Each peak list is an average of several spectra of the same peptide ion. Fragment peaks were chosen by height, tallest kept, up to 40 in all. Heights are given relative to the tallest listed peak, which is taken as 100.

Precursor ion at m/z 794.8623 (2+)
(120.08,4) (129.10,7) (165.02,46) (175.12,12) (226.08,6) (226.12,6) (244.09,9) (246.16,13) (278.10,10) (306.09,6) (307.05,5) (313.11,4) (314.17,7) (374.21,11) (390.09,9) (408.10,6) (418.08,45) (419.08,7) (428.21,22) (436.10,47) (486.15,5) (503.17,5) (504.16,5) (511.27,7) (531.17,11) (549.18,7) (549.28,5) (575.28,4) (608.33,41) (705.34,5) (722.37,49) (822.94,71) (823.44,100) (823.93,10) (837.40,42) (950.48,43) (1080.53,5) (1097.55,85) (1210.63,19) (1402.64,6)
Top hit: ENC(+31.99)IFLDNPHQAR, 0.99
Modifications: dioxidation on C3
Chemical formula: C66H101N21O23S
Theoretical neutral mass: 1587.7100 Da
Matched intensity: 44%
Bond coverage: 11 of 12
From protein: Type II NADH:quinone oxidoreductase (ndh, P00393)
Residues: 136-148
Protein's organism: Escherichia coli
Stretches of unproven order: E1-N2
Peaks accounted for: {"1097.55": "y9", "722.37": "y6", "950.48": "y8", "837.40": "y7", "608.33": "y5", "1210.63": "y10", "246.16": "y2", "175.12": "y1", "374.21": "y3", "244.09": "b2", "511.27": "y4", "226.08": "b2-18", "549.28": "y9^2+", "1080.53": "y9-17", "705.34": "y6-17", "120.08": "immonium F"}

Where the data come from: The sample originates from Escherichia coli. Fragmented using HCD.